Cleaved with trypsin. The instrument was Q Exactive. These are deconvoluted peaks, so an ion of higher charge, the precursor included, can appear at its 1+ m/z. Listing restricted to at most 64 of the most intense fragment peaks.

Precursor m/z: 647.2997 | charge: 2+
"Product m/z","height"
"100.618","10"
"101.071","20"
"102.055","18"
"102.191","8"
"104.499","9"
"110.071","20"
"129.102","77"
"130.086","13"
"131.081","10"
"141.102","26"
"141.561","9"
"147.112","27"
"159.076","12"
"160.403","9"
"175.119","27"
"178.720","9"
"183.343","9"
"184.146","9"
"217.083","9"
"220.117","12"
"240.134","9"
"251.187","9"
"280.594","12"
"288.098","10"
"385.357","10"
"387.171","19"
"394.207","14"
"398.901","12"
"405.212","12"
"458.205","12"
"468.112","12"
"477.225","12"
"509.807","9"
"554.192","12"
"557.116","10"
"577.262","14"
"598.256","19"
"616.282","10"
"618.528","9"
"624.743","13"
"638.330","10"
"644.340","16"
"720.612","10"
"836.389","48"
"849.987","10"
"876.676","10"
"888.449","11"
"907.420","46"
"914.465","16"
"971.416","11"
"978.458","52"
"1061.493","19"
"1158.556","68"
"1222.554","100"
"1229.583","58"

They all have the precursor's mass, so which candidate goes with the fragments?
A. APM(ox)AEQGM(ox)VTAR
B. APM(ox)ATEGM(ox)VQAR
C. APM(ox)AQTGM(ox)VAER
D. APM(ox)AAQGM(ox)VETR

D fits best. A count of matched b and y ions gives 5 for A, 5 for B, 6 for C and 8 for D.

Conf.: 0.99
Peak identities: 1222.554 = y11; 1158.556 = y11-CH4SO; 978.458 = y9; 836.389 = y7; 907.420 = y8; 175.119 = y1; 141.102 = a2; 101.071 = imm Q; 387.171 = b4; 102.055 = imm E; 914.465 = y9-CH4SO; 394.207 = b5-CH4SO; 458.205 = b5; 405.212 = y3